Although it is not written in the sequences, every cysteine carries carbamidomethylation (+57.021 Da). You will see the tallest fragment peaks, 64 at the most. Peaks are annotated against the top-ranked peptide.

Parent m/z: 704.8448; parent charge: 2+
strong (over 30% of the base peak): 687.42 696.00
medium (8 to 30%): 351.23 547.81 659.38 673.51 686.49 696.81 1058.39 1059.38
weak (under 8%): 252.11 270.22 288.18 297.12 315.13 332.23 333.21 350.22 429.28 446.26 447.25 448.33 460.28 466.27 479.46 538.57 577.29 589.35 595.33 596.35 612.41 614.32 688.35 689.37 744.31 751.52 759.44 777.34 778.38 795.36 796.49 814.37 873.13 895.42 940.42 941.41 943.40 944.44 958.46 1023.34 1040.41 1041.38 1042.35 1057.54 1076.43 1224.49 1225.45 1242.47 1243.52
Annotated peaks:
y2 351.23
y3 466.27
y4 595.33
y6 795.36
y8^2 547.81
y9^2 612.41
b3 315.13
b5 614.32
b7 814.37
b8 943.40
b9 1058.39
b10 1224.49
y2-18 333.21
y3-18 448.33
y4-18 577.29
y6-18 777.34
y7-18 940.42
b5-18 596.35
b9-17 1041.38
p-18^2 696.00
b8 iso1 944.44
b9-17 iso1 1042.35
b9 iso1 1059.38
b10 iso1 1225.45
Candidate sequences:
#1 NAEK(+8)YAEEDR(+10)R(+10) (99%)
Mods: a heavy SILAC label on K4, a heavy SILAC label on R10 and a heavy SILAC label on R11; Elemental formula: C38[13C]18H89N9[15N]10O22; Calculated monoisotopic mass: 1407.6737 Da; Precursor mass error: +1.0 ppm; Share of listed intensity explained: 58%; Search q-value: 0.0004; Source protein: Stress-70 protein, mitochondrial (HSPA9, P38646); Observed mass: 1407.675 Da; Stretches of unproven order: N1-A2, K4-Y5, A6-E7

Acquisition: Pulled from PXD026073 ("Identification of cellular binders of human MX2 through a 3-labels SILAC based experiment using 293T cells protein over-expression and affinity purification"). Sample species: Homo sapiens. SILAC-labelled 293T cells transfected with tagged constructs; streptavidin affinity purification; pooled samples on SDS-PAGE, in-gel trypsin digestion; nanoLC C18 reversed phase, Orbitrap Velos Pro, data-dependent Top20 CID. Sample details: strain: 293T; material: cell lysate; extract: streptavidin affinity purification. The protease used was trypsin. MS/MS acquired on LTQ Orbitrap Velos. Fragment m/z values are accurate only to about 0.5.